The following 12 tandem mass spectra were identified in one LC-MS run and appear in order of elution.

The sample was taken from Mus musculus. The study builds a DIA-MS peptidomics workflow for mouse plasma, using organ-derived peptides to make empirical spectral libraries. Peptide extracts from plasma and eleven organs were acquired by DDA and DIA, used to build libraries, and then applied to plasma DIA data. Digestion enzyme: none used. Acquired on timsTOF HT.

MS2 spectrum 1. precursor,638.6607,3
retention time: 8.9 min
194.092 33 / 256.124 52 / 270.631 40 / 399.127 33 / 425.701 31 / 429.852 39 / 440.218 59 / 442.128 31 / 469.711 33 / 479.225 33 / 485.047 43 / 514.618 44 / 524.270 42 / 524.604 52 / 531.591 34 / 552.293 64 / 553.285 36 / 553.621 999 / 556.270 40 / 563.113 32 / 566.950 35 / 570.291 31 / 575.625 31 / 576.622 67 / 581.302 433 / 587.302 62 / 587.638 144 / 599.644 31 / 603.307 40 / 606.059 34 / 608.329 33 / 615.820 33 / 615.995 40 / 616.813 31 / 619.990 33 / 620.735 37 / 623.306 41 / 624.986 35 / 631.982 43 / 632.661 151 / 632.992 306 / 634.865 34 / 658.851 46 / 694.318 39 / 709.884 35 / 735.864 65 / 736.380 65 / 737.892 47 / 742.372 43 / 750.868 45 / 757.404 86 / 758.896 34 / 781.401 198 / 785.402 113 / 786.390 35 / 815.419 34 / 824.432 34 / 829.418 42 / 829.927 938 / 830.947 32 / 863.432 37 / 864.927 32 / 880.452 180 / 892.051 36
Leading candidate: GPTPSGTNVGSSGRSPSKAVA (fairly confident)
Mods: none; Elemental formula: C78H132N26O30; Precursor error: +0.0 ppm; Protein: Protein transport protein Sec61 subunit beta (Sec61b, Q9CQS8); Order not shown by the fragments: G1-P2, G6-T7, N8-V9, G10-A19, V20-A21
Peak identities:
mz,ion
440.218,b5
479.225,b6-H2O
552.293,y12 2+
553.621,y18 3+
556.270,int. PSGTNV
587.302,y19 3+
632.661,precursor-H2O 3+
632.992,precursor-NH3 3+
658.851,y14 2+
694.318,b8-H2O
737.892,y16 2+
781.401,y17 2+
829.927,y18 2+
863.432,b19 2+
880.452,y19 2+

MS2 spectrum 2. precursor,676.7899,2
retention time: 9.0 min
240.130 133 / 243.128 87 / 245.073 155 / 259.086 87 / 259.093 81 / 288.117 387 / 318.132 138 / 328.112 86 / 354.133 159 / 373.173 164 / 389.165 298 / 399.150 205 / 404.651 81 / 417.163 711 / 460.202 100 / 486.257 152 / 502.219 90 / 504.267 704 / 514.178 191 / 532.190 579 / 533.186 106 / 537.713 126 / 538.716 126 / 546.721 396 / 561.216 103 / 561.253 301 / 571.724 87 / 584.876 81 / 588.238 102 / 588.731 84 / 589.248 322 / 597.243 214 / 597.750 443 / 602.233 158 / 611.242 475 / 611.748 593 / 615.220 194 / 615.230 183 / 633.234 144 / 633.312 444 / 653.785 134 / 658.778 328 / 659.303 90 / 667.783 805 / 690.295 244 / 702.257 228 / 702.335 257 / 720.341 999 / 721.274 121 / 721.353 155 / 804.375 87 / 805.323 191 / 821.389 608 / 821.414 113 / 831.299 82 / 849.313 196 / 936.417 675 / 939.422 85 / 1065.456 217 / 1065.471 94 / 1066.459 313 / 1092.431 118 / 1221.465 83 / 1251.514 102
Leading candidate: TGEEDTSEKDEL (confident)
Mods: none; Elemental formula: C53H85N13O28; Precursor error: +1.9 ppm; Protein: Endoplasmic reticulum chaperone BiP (Hspa5, P20029); Order not shown by the fragments: K9-D10
Peak identities:
mz,ion
259.093,int. EE
288.117,b3
318.132,int. TSE
373.173,int. EKD
389.165,a4
399.150,b4-H2O
417.163,b4
460.202,y8-NH3 2+
486.257,y4-H2O
504.267,y4
514.178,b5-H2O
532.190,b5
537.713,b10-H2O 2+
546.721,b10 2+
589.248,y10-NH3 2+
597.750,y10 2+
602.233,b11-H2O 2+
611.242,b11 2+
611.748,b11 2+ 13C
615.230,b6-H2O
633.234,b6
633.312,y5
667.783,precursor-H2O 2+
702.257,b7-H2O
702.335,y6-H2O
720.341,y6
821.389,y7
831.299,b8-H2O
849.313,b8
936.417,y8
1065.456,y9
1092.431,b10
1221.465,b11
1251.514,y11

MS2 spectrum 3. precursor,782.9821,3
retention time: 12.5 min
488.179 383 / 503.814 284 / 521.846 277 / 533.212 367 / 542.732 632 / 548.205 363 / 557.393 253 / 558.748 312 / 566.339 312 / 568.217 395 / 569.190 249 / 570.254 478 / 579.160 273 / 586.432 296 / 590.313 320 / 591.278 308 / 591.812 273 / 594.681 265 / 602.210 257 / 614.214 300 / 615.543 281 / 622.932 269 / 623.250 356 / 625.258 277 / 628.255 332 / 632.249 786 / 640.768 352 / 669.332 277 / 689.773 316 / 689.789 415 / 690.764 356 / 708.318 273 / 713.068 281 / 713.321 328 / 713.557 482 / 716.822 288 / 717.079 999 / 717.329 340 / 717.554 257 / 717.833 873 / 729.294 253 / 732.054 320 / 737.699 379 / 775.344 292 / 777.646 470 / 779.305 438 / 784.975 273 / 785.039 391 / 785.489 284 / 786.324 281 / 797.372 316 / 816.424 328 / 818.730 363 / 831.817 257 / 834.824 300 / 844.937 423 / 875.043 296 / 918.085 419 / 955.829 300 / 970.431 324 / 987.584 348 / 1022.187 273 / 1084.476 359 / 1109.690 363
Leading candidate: SSEMARDEDGGQDGDQVGHEDL (fairly confident)
Mods: none; Elemental formula: C90H139N29O43S; Precursor error: -2.4 ppm; Protein: Proenkephalin-B (Pdyn, O35417); Order not shown by the fragments: S1-G11, G14-D15, G18-L22
Peak identities:
mz,ion
488.179,b5-H2O
542.732,y10 2+
568.217,b11 2+
570.254,y5
623.250,b12-H2O 2+
632.249,b12 2+
669.332,y6
689.773,b13 2+
797.372,y7
834.824,y16-NH3 2+

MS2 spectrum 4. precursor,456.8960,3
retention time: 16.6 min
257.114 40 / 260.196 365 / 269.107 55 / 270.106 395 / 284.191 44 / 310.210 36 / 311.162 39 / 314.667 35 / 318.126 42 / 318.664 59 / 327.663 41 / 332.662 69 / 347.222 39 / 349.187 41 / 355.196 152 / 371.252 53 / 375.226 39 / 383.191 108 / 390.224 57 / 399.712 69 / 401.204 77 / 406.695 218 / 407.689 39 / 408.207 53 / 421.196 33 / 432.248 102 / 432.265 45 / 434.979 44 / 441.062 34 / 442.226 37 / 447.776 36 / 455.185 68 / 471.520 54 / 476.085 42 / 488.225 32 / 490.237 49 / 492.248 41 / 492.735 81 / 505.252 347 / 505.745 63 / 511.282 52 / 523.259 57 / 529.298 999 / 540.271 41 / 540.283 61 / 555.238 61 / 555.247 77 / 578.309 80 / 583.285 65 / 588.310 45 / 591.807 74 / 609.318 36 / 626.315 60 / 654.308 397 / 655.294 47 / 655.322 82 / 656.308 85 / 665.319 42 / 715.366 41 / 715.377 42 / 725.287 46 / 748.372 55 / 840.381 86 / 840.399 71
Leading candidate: DAAKHMWPGDIK (confident)
Mods: none; Elemental formula: C61H93N17O17S; Precursor error: +0.4 ppm; Order not shown by the fragments: D1-A2, A3-K4, I11-K12
Peak identities:
mz,ion
260.196,y2
269.107,int. HM
270.106,int. PGD
318.126,int. MW
349.187,y6-H2O 2+
375.226,y3
383.191,int. PGDI
432.248,y4
455.185,int. HMW
492.248,y8 2+
505.252,b5-H2O
511.282,y5-H2O
523.259,b5
529.298,y5
555.247,b10 2+
583.285,y10-NH3 2+
591.807,y10 2+
654.308,b6
715.377,y6
840.381,b7

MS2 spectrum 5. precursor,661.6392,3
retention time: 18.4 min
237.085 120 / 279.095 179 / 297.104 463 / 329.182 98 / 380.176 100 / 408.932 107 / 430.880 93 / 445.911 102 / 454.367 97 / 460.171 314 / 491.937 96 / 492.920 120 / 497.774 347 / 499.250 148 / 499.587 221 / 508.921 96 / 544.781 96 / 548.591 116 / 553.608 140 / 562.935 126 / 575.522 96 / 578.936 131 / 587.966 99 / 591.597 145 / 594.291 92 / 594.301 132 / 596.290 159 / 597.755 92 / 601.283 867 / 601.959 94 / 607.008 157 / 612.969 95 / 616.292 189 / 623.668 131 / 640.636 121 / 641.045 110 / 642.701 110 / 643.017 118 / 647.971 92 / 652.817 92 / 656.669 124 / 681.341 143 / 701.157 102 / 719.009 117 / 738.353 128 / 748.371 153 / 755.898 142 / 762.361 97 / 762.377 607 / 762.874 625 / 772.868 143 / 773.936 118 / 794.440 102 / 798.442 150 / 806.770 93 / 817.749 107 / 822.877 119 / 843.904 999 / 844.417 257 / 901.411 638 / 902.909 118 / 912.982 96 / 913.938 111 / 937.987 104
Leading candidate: SAAEKEKEKDPFYYDY (fairly confident)
Mods: none; Elemental formula: C91H127N19O31; Precursor error: +0.6 ppm; Protein: FXYD domain-containing ion transport regulator 6 (Fxyd6, Q9D164); Order not shown by the fragments: S1-E6, K7-Y13
Peak identities:
mz,ion
279.095,y2-H2O
297.104,y2
329.182,int. AEK
460.171,y3
616.292,b6
762.377,b13 2+
762.874,b13 2+ 13C
843.904,b14 2+
901.411,b15 2+

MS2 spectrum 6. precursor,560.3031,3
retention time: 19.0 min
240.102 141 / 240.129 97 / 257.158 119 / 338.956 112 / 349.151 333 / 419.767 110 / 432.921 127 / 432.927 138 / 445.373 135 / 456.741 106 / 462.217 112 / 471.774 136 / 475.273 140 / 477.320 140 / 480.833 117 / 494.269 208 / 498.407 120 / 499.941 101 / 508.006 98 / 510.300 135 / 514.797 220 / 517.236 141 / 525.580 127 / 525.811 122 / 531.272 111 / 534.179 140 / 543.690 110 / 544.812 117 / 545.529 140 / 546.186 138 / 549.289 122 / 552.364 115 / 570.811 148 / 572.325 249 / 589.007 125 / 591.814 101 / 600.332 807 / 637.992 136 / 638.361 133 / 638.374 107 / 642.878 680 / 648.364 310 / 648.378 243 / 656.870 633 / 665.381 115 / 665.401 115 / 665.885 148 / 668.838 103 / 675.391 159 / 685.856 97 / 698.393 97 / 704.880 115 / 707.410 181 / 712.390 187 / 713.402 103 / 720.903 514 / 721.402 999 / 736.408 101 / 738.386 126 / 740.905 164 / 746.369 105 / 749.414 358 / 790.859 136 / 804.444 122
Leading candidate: KQGPVQKVYNGLQGY (confident)
Mods: none; Elemental formula: C76H119N21O22; Precursor error: +2.2 ppm; Protein: DnaJ homolog subfamily B member 11 (Dnajb11, Q99KV1); Order not shown by the fragments: K1-Q2, G3-V5, K7-Y9, N10-G11
Peak identities:
mz,ion
257.158,b2
349.151,y3-H2O
510.300,b5
514.797,b9 2+
591.814,b11-NH3 2+
600.332,b11 2+
638.361,b6
648.364,b12-NH3 2+
656.870,b12 2+
712.390,b13-NH3 2+
720.903,b13 2+
740.905,b14-NH3 2+
749.414,b14 2+

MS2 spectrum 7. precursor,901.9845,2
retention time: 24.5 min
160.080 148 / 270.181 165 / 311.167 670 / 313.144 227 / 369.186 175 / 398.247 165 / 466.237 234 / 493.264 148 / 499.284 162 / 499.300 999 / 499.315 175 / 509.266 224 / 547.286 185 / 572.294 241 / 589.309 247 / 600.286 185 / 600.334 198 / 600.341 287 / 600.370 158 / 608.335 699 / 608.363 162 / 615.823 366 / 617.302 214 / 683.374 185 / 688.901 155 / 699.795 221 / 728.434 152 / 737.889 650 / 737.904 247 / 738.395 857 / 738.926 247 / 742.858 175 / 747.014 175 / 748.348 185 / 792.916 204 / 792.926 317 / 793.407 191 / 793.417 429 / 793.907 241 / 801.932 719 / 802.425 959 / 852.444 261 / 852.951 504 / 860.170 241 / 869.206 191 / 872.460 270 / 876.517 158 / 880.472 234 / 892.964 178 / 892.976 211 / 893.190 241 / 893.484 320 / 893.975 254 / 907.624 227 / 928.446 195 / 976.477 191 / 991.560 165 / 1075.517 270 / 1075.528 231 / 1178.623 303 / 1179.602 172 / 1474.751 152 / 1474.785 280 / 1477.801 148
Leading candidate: VTQPTVGMNFKTPRGAV (confident)
Mods: none; Elemental formula: C79H131N23O23S; Precursor error: +2.0 ppm; Protein: Small ribosomal subunit protein eS17 (Rps17, P63276); Order not shown by the fragments: P4-V6, M8-N9, P13-V17
Peak identities:
mz,ion
311.167,b3-H2O
499.300,y5
509.266,b5-H2O
589.309,y11 2+
600.341,y6
608.335,b6-H2O
683.374,b7
728.434,y7
737.889,y14 2+
738.395,y14 2+ 13C
792.916,y15-H2O 2+
793.407,y15-NH3 2+
793.907,y15-NH3 2+ 13C
801.932,y15 2+
852.444,y16 2+
852.951,y16 2+ 13C
892.976,precursor-H2O 2+
893.484,precursor-NH3 2+
928.446,b9
1075.528,b10
1474.785,y14

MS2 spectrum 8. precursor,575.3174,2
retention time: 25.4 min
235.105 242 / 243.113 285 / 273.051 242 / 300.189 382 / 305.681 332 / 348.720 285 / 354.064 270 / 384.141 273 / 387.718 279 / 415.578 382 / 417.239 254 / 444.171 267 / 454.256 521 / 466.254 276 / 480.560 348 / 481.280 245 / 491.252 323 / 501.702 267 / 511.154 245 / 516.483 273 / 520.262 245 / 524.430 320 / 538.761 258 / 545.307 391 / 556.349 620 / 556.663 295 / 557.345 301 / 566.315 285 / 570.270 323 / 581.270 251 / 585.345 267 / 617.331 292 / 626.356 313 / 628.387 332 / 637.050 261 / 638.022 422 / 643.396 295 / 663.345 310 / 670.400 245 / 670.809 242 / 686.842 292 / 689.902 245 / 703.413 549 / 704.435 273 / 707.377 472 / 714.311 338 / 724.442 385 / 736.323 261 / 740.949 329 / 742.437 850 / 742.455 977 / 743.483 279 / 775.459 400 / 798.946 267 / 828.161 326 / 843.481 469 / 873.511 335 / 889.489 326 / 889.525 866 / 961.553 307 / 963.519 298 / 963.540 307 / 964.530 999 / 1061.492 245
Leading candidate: SVAGKLSVFANG (fairly confident)
Mods: none; Elemental formula: C51H84N14O16; Precursor error: +1.1 ppm; Protein: ADP-ribosylation factor GTPase-activating protein 3 (Arfgap3, Q9D8S3); Order not shown by the fragments: S1-V2, A3-K5, S7-V8, A10-G12
Peak identities:
mz,ion
556.349,b6
566.315,precursor-H2O 2+
626.356,b7-NH3
707.377,y7
724.442,b8-H2O
742.455,b8
889.525,b9
963.519,y10

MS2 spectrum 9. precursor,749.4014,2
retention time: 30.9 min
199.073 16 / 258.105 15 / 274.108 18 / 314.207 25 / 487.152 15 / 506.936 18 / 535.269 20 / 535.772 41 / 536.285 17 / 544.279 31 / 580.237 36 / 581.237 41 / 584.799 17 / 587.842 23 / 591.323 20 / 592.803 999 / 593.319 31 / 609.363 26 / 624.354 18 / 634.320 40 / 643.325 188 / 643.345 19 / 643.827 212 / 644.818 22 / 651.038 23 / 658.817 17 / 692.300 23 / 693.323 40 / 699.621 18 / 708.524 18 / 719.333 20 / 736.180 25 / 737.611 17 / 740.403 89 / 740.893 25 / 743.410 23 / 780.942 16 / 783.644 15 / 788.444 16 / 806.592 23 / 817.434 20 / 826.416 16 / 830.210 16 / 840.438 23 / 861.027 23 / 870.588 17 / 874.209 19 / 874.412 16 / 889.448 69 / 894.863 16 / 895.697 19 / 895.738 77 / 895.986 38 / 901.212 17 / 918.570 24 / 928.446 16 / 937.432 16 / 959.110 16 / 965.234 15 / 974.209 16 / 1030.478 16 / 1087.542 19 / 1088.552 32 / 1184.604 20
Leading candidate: IVTPPTPVIPDDHP (fairly confident)
Mods: none; Elemental formula: C69H108N16O21; Precursor error: +0.5 ppm; Protein: Glycine amidinotransferase, mitochondrial (Gatm, Q9D964); Order not shown by the fragments: I1-V2, P5-T6, P7-V8, P10-P14
Peak identities:
mz,ion
314.207,b3
535.269,y10-H2O 2+
544.279,y10 2+
580.237,y5
592.803,y11 2+
609.363,b6
634.320,y12-H2O 2+
643.325,y12 2+
643.827,y12 2+ 13C
693.323,y6
740.403,precursor-H2O 2+
740.893,precursor-NH3 2+
889.448,y8
918.570,b9
1087.542,y10
1184.604,y11

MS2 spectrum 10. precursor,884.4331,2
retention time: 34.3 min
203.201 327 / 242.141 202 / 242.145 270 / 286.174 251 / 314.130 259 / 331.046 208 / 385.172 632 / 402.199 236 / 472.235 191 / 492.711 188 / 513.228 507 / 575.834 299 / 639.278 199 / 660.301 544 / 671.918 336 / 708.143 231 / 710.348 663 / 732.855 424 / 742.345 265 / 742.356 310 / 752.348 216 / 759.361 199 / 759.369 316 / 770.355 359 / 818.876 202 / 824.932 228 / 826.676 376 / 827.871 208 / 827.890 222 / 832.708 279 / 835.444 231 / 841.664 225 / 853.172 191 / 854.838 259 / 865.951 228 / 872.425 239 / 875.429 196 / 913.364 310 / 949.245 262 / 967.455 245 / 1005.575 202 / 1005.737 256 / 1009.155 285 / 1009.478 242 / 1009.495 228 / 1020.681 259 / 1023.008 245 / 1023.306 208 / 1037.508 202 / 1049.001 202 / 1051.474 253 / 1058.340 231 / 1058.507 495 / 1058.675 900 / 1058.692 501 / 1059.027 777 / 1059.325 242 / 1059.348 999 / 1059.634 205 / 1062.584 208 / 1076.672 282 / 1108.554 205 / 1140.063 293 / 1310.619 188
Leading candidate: PTDAQFVDAIHTDAGPI (confident)
Mods: none; Elemental formula: C78H118N20O27; Precursor error: +2.3 ppm; Protein: Pancreatic triacylglycerol lipase (Pnlip, Q6P8U6); Order not shown by the fragments: P1-D3, D8-I10, H11-T12, D13-A14
Peak identities:
mz,ion
286.174,y3
314.130,b3
385.172,b4
472.235,y5
513.228,b5
660.301,b6
710.348,y7
732.855,b14-H2O 2+
742.345,b7-NH3
759.369,b7
770.355,b15 2+
818.876,b16 2+
875.429,precursor-H2O 2+
1009.495,y10
1058.507,b10
1108.554,y11

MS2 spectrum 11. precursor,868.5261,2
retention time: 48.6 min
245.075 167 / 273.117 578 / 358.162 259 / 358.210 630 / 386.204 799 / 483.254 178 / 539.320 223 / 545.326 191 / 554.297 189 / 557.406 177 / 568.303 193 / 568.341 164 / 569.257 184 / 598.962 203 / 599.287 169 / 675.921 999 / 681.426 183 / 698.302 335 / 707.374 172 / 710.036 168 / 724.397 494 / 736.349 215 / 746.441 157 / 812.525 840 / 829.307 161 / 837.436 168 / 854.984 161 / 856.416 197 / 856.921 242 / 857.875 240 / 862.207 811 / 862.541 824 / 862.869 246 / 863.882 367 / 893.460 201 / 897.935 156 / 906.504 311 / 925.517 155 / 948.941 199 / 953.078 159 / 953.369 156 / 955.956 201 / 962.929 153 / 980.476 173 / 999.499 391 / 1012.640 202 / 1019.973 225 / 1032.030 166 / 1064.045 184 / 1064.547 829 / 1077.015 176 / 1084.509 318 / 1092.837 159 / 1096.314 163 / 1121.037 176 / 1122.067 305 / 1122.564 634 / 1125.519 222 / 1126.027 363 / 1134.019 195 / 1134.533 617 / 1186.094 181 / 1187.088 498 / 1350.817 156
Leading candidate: ASNLPAGISLPASAKLLL (fairly confident)
Mods: none; Elemental formula: C79H138N20O23; Precursor error: +7.6 ppm; Protein: Amino acid transporter heavy chain SLC3A2 (Slc3a2, P10852); Order not shown by the fragments: A1-N3, G7-I8, S9-L10, P11-S13, A14-L16
Peak identities:
mz,ion
273.117,b3
358.210,a4
386.204,b4
483.254,b5
539.320,int. PAGISL
554.297,b6
557.406,y5
568.341,int. PASAKL
675.921,y14 2+
707.374,b8-NH3
724.397,b8
746.441,b16 2+
812.525,y8
906.504,b10-H2O
1012.640,y10
1350.817,y14

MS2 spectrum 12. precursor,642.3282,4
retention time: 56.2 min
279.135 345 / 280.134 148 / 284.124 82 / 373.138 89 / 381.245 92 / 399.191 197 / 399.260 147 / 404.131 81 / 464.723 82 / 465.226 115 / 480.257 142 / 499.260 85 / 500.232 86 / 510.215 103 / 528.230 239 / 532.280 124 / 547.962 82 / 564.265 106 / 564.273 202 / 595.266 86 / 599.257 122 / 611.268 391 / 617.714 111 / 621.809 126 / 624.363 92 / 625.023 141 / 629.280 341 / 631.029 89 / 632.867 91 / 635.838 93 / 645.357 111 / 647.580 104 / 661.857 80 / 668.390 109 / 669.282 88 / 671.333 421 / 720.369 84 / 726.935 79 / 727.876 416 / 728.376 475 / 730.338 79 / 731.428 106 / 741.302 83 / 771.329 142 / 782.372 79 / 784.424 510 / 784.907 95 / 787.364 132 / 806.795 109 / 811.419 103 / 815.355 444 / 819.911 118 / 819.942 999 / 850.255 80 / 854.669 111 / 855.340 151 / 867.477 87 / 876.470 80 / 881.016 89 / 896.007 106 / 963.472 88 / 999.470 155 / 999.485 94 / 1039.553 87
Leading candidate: PTAEETWLALLTIMDHTVKHPY (fairly confident)
Mods: none; Elemental formula: C118H180N28O34S; Precursor error: -3.9 ppm; Protein: Carboxypeptidase A1 (Cpa1, Q7TPZ8); Order not shown by the fragments: P1-E4, T12-I13, M14-H20, P21-Y22
Peak identities:
mz,ion
279.135,y2
399.191,b4
399.260,int. ALLT
510.215,b5-H2O
528.230,b5
564.265,y9 2+
611.268,b6-H2O
629.280,b6
671.333,y11 2+
727.876,y12 2+
728.376,y12 2+ 13C
784.424,y13 2+
787.364,a7
811.419,y14-NH3 2+
815.355,b7
819.942,y14 2+
867.477,y15-H2O 2+
876.470,y15 2+
999.485,b9